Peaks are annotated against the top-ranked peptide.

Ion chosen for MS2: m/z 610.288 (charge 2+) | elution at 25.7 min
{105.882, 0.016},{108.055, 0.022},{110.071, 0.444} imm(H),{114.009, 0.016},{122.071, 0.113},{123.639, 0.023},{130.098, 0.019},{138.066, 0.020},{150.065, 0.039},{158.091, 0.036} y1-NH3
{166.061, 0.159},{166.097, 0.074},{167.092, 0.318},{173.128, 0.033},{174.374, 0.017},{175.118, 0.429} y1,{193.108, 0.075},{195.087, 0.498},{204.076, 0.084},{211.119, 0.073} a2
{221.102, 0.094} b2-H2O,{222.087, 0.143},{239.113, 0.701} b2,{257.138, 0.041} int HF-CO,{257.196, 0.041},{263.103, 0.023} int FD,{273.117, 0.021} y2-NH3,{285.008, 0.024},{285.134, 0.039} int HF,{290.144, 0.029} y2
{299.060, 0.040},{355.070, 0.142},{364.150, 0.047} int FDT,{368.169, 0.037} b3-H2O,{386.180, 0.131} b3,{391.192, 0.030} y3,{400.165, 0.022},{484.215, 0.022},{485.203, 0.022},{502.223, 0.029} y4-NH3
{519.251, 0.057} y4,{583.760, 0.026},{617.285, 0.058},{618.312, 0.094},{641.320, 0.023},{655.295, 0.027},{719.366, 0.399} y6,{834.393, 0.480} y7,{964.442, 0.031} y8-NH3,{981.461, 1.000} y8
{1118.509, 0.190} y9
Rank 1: THFDTVQTDR (0.99)
Elemental formula: C51H78N16O19
Share of listed intensity explained: 66%
Bonds covered: 8 of 9
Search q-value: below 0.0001
Order not shown by the fragments: T5-V6

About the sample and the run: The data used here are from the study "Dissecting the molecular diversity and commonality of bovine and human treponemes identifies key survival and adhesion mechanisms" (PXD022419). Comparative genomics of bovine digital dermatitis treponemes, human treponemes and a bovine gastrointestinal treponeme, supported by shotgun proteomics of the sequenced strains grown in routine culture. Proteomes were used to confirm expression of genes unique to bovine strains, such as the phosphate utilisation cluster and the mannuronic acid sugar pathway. Proteins were proteolysed with trypsin. Instrument for these spectra: Q Exactive.